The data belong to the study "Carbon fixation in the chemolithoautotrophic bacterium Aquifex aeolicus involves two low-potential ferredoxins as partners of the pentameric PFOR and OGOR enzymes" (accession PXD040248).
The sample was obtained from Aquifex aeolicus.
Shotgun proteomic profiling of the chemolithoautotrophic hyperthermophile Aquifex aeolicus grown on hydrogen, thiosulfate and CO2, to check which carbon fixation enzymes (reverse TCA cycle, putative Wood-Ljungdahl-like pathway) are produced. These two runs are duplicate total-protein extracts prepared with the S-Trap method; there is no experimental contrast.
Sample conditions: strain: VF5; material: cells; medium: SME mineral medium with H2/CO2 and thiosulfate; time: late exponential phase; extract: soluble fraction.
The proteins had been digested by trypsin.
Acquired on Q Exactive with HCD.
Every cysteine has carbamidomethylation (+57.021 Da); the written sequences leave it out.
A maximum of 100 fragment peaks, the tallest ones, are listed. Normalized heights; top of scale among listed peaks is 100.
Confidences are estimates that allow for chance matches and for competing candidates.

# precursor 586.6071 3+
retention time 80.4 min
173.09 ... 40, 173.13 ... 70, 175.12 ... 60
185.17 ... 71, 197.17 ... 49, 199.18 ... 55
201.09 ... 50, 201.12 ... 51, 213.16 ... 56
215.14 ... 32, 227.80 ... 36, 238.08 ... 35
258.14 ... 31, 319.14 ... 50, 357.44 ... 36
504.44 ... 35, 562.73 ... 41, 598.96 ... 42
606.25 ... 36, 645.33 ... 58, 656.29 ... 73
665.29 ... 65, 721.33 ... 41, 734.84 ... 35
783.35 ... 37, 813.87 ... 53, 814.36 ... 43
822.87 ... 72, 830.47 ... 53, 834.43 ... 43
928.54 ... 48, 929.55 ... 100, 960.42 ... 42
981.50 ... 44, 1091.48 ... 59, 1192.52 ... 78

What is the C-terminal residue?
K, that is, lysine.

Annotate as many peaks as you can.
| m/z | ion |
|---|---|
| 1192.52 | y10 |
| 656.29 | y11-H2O(2+) |
| 822.87 | y14(2+) |
| 173.13 | a2 |
| 665.29 | y11(2+) |
| 1091.48 | y9 |
| 645.33 | y5 |
| 813.87 | y14-H2O(2+) |
| 201.12 | b2 |
| 814.36 | y14-NH3(2+) |
| 960.42 | y8 |

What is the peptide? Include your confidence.
LSEVHTMGEEYSFTK, probability 0.99